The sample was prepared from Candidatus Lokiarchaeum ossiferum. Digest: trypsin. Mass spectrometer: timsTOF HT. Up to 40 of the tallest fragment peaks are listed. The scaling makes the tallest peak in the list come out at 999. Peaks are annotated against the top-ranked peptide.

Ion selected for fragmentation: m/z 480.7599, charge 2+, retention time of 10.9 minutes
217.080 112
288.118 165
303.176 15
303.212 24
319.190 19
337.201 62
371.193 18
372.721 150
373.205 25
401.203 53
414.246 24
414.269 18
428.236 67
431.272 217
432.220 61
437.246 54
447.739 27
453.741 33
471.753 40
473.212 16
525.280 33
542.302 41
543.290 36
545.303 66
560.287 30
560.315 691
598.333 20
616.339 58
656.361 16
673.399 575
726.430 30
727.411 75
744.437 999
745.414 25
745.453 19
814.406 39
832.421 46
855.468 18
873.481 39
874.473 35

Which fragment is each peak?
303.212 y2 +KR, 431.272 y3 +Q, 560.315 y4 +E, 673.399 y5 +L, 337.201 y5²⁺, 288.118 b3 +ETG, 401.203 b4 +L, 414.246 y3-NH3, 542.302 y4-H2O, 543.290 y4-NH3, 373.205 a4, 471.753 prec-H2O²⁺, 371.193 int(LEQ)

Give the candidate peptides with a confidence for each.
{"ETGLEQKR": "fairly confident"}